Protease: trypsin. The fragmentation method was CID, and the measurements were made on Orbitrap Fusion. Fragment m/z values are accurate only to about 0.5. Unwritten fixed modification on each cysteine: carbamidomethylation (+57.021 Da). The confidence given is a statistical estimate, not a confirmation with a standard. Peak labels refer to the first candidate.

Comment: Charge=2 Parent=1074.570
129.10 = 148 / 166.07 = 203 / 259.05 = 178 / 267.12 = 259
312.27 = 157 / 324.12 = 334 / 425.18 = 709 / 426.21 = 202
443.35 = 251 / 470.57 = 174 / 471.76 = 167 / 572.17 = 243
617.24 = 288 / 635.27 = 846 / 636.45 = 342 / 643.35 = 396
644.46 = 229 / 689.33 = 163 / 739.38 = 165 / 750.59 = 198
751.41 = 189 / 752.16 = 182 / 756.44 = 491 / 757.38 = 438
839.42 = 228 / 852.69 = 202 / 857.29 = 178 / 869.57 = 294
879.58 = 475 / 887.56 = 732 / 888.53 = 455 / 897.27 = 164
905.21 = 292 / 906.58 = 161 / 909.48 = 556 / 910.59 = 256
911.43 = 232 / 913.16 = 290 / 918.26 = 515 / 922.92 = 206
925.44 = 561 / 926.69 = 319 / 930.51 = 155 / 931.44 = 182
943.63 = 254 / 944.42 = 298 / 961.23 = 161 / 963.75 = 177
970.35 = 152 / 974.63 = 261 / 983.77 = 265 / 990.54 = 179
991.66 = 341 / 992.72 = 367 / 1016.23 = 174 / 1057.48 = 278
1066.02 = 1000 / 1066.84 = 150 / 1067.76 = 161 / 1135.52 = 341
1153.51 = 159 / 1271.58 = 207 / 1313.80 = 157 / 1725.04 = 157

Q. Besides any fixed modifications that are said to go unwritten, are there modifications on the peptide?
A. Yes, it has oxidation on M20.

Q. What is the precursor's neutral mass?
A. Result 2147.125 Da; calc: (m/z − 1.00728) × 2.

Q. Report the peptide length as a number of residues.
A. Residue count: 20.

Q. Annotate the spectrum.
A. y1 (166.07), y2 (267.12), y3 (324.12), y4 (425.18), y6 (635.27), y17²⁺ (918.26), b4 (443.35), b9 (991.66), b17²⁺ (913.16), y6-H2O (617.24), b9-NH3 (974.63), p-H2O²⁺ (1066.02), y4 isotope (426.21), y6 isotope (636.45)

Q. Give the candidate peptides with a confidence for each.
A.
  SLIEKPPILSSSFNPITGTM[+15.9949] (confidence 99%)

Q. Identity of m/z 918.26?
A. That's y17²⁺ at m/z 918.26, in other words the last 17 residues (EKPPILSSSFNPITGTM), charge 2+.

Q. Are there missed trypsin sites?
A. Zero.